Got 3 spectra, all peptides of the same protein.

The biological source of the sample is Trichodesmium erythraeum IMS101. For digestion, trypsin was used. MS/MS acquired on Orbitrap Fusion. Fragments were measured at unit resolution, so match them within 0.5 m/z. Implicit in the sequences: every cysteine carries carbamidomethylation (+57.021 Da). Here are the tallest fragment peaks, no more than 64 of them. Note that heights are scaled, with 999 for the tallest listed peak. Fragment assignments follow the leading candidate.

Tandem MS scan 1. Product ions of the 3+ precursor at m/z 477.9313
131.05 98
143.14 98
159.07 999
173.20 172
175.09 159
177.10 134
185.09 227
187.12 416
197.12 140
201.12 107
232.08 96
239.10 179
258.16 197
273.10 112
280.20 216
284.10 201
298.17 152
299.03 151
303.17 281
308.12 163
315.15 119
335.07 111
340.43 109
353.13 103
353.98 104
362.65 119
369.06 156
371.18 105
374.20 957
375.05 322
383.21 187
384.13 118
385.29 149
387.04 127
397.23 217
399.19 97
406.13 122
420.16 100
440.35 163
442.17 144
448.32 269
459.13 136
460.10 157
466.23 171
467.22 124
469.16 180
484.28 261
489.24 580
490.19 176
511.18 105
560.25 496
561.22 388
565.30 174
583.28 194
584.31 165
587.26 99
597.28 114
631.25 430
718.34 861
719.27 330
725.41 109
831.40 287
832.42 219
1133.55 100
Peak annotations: a2 = 159.07, y1 = 175.09, b2 = 187.12, y2 = 232.08, y3 = 303.17, y4 = 374.20, y4 iso1 = 375.05, b4-H2O = 383.21, y10++ = 466.23, b5-H2O = 484.28, y5 = 489.24, y5 iso1 = 490.19, y6 = 560.25, b12++ = 565.30, y7 = 631.25, y8 = 718.34, y8 iso1 = 719.27, y9 = 831.40
Sequence: SVITTVISAADAAGR (99%)

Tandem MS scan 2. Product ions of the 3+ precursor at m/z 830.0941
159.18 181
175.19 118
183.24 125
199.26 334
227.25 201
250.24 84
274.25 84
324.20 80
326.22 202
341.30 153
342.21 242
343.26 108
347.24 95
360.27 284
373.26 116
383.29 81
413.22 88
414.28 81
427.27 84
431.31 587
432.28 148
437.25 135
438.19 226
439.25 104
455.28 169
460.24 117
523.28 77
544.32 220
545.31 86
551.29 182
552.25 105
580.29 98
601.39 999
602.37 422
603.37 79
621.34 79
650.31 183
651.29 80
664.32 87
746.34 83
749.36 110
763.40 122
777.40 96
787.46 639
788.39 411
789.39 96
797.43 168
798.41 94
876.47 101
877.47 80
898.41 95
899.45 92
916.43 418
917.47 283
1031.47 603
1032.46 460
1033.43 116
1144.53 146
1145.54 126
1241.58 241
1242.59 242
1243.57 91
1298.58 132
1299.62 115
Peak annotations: imm(W) = 159.18, y1 = 175.19, a2 = 199.26, b2 = 227.25, b3-NH3 = 324.20, b3 = 341.30, y3-H2O = 342.21, y3 = 360.27, y4-H2O = 413.22, y4 = 431.31, y4 iso1 = 432.28, y5 = 544.32, y5 iso1 = 545.31, y6 = 601.39, y6 iso1 = 602.37, y11++ = 621.34, b5 = 664.32, b6 = 777.40, y7 = 787.46, y7 iso1 = 788.39, b7 = 876.47, y8 = 916.43, y8 iso1 = 917.47, y9 = 1031.47, y9 iso1 = 1032.46, y10 = 1144.53, y10 iso1 = 1145.54, y11 = 1241.58, y12 = 1298.58, y12 iso1 = 1299.62
Sequence: LINYCLVVGGTGPLDEWGIAGQR (99%)

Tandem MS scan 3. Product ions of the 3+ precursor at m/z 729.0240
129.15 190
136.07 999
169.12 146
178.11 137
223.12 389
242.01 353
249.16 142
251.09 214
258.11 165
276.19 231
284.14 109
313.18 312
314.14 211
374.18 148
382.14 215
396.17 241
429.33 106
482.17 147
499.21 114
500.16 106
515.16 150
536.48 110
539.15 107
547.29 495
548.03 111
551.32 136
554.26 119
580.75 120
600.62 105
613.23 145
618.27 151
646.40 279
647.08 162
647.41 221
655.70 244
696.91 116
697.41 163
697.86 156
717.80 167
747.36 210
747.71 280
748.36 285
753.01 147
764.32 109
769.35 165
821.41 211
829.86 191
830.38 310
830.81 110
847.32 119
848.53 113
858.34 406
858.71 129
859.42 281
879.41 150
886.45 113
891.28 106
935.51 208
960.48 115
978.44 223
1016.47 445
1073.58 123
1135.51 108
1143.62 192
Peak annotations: y1-H2O = 129.15, imm(Y) = 136.07, a2 = 223.12, b2 = 251.09, y2-H2O = 258.11, y2 = 276.19, y6++ = 374.18, b3-H2O = 396.17, a4 = 499.21, y4 = 551.32, y6 = 747.36, y15++ = 830.38, y7 = 848.53, y16++ = 886.45, y8 = 935.51, y10 = 1143.62
Sequence: YSYLNNTGEAHSTPVFKEK (99%)

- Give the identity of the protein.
  Phycobilisome protein (Tery_0996, Q117F0).

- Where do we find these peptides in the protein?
  SVITTVISAADAAGR (3-17), YSYLNNTGEAHSTPVFKEK (63-81), LINYCLVVGGTGPLDEWGIAGQR (92-114).

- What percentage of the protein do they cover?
  35% of the protein: 57 of 164 residues.